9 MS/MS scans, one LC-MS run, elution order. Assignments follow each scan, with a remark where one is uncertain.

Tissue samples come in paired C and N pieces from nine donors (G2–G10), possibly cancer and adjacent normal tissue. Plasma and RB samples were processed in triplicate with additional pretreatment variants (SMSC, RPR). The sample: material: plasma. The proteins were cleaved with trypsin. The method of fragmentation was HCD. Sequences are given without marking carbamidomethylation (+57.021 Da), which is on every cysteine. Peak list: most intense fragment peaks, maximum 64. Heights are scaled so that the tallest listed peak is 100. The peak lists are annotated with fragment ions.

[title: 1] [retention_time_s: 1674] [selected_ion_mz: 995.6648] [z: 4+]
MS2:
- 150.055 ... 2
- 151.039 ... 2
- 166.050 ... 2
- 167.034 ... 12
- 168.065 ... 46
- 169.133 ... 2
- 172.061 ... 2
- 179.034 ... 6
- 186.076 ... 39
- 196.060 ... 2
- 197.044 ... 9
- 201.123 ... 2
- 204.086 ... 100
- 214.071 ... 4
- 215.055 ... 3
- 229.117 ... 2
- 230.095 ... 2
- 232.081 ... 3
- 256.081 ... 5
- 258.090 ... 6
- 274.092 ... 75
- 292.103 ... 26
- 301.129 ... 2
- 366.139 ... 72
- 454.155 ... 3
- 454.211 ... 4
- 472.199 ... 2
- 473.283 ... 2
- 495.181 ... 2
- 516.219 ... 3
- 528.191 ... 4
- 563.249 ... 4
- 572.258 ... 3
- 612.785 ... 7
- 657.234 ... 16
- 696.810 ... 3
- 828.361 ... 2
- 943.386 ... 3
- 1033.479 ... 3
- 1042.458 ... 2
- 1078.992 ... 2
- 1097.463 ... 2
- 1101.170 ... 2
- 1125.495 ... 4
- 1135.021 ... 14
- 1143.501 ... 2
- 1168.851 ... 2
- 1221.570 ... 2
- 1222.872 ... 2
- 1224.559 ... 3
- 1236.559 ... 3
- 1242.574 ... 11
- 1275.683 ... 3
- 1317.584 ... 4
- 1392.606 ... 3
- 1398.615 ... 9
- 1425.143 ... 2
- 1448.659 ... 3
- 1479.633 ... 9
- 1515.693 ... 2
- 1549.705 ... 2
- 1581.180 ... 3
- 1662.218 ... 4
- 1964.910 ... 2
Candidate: unknown

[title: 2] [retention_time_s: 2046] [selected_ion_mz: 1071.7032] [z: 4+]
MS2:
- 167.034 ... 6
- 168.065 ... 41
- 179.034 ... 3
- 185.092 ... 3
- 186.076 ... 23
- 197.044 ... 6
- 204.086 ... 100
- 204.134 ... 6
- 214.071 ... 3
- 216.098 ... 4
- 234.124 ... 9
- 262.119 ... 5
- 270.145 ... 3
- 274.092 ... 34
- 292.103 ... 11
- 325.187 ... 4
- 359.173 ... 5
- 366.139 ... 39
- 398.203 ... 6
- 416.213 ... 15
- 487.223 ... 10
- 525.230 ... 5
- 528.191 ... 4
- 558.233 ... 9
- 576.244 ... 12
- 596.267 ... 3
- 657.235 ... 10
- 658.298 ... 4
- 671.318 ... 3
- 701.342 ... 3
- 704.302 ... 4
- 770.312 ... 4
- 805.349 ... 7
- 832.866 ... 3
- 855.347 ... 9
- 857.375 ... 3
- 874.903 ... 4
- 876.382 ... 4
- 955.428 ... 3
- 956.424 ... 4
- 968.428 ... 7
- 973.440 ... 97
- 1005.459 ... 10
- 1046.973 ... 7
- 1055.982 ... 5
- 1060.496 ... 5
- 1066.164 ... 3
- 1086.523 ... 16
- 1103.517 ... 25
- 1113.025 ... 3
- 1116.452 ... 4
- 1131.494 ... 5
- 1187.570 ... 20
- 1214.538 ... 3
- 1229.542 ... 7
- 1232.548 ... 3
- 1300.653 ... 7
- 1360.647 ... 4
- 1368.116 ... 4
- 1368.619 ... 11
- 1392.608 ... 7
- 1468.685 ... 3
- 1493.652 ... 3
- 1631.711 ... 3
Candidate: no confident match

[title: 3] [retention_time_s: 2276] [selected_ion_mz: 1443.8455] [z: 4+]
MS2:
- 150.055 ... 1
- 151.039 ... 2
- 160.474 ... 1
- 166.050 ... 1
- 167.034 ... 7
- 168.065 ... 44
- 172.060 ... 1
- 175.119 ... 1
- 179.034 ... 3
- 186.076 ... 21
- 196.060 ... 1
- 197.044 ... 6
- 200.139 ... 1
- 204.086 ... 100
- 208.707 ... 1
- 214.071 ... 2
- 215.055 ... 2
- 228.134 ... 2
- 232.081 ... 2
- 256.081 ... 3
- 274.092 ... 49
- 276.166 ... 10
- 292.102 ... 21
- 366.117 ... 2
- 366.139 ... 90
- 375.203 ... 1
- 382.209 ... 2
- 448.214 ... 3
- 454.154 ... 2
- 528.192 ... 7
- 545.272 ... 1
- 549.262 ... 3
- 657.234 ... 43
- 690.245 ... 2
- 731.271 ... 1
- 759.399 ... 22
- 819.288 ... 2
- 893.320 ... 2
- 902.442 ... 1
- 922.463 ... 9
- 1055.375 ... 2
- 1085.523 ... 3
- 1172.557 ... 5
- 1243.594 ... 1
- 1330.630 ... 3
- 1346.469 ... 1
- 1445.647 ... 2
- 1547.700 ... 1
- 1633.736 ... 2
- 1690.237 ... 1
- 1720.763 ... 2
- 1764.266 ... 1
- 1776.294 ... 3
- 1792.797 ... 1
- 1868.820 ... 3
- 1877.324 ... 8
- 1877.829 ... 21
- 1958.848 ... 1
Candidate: not identified

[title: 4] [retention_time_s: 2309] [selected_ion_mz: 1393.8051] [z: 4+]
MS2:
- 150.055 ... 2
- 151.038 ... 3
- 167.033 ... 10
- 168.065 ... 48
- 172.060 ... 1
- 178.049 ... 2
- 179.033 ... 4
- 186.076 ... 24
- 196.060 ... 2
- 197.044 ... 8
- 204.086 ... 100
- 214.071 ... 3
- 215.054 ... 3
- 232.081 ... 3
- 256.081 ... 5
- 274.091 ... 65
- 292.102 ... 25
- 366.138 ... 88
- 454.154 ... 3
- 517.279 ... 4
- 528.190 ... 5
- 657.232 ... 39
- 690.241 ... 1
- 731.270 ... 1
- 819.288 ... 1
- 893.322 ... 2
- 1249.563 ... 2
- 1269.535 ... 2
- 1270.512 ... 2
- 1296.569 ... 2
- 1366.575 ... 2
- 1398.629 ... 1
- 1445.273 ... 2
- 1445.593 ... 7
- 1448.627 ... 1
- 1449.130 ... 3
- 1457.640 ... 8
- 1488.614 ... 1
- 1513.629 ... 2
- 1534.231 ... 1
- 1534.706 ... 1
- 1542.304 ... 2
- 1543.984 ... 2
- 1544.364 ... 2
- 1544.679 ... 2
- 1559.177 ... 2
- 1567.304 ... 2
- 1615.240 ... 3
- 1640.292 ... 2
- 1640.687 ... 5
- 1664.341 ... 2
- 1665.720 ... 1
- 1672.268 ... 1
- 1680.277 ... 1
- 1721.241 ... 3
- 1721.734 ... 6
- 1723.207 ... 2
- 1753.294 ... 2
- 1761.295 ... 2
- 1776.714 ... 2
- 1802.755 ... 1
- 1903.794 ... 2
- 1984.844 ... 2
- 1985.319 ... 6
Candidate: not identified

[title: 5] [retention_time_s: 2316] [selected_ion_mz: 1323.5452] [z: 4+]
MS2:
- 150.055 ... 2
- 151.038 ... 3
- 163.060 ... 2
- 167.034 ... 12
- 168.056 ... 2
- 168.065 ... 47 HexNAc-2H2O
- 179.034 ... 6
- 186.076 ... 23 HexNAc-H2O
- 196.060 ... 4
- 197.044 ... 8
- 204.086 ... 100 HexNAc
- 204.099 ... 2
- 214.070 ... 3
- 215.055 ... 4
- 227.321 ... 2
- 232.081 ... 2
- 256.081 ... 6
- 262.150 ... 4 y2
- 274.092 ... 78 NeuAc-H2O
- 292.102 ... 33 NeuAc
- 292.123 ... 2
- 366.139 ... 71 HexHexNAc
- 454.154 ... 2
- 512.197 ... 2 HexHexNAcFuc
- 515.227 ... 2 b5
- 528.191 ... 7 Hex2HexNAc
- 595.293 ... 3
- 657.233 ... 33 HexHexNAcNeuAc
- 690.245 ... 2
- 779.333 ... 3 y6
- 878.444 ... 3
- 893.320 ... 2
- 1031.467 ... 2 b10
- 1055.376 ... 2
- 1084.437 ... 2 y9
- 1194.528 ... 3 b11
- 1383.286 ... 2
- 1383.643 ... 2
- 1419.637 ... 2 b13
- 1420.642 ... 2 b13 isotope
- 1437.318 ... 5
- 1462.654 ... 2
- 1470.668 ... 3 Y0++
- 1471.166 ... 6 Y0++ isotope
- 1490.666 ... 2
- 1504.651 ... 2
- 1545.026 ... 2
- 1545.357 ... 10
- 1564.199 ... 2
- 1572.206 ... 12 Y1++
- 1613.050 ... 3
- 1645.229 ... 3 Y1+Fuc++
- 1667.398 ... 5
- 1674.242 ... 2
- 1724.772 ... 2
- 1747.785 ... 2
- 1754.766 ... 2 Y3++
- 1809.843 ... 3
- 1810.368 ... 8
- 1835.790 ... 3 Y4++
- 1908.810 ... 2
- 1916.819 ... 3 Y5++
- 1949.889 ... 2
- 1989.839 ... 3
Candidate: MPSQAPTGNFYPQPLLN[Glycan:HexNAc4Hex5Fuc1NeuAc2]SSMCLEDSR 0.90
Molecular formula: C215H340N40O107S3
Explained intensity: 77%
Bonds covered: 7 of 25
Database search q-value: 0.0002
Stretches of unproven order: M1-A5, P6-F10, P12-Q13, P14-N17, S18-M20, C21-D24, S25-R26

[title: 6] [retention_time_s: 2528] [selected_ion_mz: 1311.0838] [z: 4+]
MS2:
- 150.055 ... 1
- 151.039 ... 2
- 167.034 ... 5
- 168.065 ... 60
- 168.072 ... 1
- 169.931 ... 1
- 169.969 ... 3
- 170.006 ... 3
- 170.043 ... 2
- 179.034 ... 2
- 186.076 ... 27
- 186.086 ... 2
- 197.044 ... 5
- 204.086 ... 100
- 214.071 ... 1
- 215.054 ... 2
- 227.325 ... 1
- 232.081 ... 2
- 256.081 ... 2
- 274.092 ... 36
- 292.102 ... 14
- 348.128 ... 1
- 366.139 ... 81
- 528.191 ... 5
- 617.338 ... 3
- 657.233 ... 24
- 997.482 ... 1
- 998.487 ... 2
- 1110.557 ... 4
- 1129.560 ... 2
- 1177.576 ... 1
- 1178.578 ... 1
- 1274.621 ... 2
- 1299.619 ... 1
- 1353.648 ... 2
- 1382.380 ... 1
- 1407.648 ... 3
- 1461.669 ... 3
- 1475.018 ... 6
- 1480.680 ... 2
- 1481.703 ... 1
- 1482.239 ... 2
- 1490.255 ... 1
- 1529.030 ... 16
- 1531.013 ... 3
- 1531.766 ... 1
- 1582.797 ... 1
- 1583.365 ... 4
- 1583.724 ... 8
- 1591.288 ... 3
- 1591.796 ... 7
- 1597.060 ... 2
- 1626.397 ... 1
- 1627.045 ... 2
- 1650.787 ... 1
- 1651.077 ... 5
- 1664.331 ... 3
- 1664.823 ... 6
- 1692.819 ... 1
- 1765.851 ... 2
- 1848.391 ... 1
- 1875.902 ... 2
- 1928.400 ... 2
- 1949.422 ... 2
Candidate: not identified

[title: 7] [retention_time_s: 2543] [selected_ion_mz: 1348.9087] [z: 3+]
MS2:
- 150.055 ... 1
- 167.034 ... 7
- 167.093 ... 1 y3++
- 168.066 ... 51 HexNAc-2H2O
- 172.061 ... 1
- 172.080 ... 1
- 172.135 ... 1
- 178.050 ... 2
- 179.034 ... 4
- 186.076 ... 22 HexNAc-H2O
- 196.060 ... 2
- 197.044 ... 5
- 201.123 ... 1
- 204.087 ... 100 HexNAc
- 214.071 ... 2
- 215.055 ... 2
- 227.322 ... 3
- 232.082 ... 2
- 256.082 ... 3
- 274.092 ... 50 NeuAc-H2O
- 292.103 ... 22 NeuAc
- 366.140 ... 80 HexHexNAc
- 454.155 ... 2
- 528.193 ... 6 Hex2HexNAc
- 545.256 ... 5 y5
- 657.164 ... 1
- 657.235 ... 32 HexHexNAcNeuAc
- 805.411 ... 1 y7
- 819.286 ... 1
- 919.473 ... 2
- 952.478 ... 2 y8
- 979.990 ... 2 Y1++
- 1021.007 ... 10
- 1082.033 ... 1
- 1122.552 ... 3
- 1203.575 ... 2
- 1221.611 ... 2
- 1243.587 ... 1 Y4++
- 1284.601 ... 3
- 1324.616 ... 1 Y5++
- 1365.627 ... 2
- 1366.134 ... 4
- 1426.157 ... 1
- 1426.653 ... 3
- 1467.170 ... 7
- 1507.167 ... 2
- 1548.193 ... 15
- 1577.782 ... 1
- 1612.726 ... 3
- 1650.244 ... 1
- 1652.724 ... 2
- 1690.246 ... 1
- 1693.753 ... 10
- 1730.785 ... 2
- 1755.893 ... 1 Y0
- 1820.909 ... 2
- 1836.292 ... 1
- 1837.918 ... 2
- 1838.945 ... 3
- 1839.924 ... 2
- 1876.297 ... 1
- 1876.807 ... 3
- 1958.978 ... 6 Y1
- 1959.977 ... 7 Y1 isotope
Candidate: YLGNATAIFFLPDEGK, glycosylated (about 2288 Da of glycan, composition uncertain), taking the precursor as the M+1 isotope peak 0.90

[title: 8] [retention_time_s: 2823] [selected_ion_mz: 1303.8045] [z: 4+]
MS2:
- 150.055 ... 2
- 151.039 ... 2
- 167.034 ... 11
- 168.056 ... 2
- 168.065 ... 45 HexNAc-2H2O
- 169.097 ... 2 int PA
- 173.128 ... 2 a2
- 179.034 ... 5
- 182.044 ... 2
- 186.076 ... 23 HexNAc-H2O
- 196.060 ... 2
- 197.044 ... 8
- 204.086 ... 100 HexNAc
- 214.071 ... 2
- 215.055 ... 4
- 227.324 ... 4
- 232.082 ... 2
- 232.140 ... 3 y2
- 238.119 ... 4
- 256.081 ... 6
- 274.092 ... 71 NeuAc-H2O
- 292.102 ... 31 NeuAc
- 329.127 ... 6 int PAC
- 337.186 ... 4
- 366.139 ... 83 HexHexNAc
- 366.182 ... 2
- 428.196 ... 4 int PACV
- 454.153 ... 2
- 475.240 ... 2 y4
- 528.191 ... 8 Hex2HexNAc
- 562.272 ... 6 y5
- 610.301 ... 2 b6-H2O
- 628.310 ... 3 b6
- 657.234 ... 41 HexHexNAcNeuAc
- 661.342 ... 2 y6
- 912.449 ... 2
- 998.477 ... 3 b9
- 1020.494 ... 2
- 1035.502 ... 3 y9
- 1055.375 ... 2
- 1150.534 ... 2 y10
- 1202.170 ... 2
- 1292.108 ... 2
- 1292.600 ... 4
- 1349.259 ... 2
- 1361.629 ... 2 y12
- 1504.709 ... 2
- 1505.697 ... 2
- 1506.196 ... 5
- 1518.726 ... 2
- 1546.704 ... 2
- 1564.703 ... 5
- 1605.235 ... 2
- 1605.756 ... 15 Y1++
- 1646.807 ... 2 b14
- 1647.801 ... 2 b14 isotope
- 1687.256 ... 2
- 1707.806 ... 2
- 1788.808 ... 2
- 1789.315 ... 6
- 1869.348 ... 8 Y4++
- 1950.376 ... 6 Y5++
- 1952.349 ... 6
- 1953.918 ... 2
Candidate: SIPACVPWSPYLFQPN[Glycan:HexNAc4Hex5NeuAc2]DTCIVSGWGR 0.90
Molecular formula: C221H335N41O99S2
Explained intensity: 80%
Bonds covered: 9 of 25
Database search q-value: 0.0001
Stretches of unproven order: S1-V6, P7-S9, P10-Q14, P15-N16, T18-I20, G23-W24, G25-R26

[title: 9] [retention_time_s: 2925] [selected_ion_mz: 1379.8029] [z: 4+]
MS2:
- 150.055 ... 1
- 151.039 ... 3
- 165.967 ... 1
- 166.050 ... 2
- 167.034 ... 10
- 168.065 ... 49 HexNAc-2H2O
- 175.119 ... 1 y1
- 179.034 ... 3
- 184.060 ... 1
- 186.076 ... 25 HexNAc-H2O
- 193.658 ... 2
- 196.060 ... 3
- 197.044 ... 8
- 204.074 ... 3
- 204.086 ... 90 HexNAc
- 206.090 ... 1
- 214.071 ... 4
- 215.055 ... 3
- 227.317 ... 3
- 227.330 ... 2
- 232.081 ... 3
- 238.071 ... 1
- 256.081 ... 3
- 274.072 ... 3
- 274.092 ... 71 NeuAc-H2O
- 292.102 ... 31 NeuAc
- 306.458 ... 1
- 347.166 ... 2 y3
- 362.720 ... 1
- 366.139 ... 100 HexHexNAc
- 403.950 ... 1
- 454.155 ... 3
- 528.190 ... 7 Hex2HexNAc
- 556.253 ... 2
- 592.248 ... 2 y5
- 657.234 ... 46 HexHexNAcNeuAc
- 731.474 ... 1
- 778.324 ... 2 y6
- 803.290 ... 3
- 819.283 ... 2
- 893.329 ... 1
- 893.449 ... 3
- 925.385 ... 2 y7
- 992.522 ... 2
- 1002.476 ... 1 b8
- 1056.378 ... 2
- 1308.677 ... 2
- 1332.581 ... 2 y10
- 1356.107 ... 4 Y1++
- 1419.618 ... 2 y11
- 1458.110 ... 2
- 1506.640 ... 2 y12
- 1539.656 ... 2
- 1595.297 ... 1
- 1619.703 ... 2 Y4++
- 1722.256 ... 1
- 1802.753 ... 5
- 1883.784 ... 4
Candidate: QLEEFLNQSSPFYFWMNGDR plus an N-glycan near 3008 Da; its composition is open 0.90